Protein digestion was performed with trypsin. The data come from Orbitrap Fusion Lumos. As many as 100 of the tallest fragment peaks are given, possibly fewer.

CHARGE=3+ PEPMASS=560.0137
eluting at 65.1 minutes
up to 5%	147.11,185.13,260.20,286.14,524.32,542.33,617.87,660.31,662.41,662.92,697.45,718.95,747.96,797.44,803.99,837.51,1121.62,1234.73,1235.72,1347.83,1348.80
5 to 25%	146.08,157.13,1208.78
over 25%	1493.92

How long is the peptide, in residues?
15 residues.

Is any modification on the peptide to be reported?
No modifications to list.

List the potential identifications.
AIGLDLELRPINLLK
Match probability: 99%

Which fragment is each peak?
147.11	y1
157.13	a2
185.13	b2
260.20	y2
662.41	y11^2
718.95	y12^2
803.99	y14^2
1208.78	y10
1493.92	y13

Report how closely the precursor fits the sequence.
The calculated value is m/z 560.0136, and the resulting error is +0.2 ppm.

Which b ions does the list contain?
b2.